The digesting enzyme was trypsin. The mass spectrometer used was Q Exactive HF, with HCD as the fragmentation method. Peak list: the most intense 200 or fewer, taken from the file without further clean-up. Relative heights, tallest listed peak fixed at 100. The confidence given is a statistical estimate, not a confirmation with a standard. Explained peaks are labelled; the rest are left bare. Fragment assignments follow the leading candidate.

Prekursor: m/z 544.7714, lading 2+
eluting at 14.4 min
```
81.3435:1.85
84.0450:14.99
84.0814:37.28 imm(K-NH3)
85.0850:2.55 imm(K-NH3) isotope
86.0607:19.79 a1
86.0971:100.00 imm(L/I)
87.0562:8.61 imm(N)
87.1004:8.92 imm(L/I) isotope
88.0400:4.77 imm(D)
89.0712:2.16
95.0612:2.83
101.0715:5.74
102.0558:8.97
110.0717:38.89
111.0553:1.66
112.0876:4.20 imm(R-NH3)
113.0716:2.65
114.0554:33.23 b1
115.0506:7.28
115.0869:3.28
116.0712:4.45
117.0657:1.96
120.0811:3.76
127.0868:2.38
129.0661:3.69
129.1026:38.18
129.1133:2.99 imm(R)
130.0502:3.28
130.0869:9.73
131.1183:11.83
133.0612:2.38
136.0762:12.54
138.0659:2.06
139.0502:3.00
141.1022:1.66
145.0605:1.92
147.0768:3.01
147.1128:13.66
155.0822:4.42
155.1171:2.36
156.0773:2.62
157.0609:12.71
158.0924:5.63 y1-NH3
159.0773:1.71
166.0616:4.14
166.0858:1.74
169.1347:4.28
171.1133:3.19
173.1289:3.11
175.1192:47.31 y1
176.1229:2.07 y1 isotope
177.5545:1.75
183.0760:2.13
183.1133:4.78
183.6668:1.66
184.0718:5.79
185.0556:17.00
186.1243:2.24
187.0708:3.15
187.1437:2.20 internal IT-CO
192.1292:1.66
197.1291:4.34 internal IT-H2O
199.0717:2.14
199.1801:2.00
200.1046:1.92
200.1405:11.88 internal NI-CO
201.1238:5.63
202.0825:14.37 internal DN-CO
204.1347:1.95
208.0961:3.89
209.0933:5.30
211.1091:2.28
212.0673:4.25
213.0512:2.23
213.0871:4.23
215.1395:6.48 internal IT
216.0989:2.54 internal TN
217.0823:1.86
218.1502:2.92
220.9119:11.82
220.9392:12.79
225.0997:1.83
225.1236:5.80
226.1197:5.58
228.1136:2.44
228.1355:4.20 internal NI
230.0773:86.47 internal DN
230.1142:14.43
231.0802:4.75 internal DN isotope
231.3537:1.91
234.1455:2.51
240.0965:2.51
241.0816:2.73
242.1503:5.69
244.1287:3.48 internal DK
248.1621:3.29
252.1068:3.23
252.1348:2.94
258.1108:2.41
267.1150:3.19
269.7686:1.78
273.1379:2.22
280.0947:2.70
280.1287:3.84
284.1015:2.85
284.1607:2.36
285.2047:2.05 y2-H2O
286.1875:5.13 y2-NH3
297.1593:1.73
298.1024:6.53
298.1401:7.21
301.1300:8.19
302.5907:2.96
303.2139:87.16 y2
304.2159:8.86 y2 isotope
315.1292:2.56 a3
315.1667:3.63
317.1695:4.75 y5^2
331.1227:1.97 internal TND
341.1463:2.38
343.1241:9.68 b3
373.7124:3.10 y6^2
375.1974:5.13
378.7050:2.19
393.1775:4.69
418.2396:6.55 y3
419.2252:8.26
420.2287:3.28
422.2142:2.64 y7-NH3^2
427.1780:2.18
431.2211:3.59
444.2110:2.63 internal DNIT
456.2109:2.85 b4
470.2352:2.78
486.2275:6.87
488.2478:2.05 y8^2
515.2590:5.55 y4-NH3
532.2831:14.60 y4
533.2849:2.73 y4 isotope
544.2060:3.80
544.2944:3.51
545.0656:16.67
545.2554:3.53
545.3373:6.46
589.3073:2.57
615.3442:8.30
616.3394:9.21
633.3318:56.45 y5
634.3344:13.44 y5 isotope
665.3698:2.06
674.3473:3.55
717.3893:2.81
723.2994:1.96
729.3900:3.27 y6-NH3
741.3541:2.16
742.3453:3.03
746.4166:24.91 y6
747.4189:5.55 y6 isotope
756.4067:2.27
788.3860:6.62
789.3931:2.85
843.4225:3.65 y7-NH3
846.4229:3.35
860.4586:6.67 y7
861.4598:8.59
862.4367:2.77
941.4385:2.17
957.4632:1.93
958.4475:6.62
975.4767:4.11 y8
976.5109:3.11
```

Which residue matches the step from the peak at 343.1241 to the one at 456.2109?
Delta = 113.0868; match: leucine or isoleucine (L/I) (residue mass 113.0841).

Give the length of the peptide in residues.
Residue count: 9.

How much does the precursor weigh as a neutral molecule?
Result 1087.528 Da; calc: (m/z − 1.00728) × 2.

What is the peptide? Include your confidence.
[+42.0106]-ADNITNDKR [0.99]

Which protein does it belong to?
E3 ubiquitin-protein ligase RBX1, putative (PF3D7_0319100, O77367), residues 2 to 10.

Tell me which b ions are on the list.
b1, b3 and b4.

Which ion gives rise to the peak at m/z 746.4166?
m/z 746.4166: y6, the last 6 residues (ITNDKR), charge 1+.

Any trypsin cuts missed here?
Yes, 1; the enzyme did not cut after K8.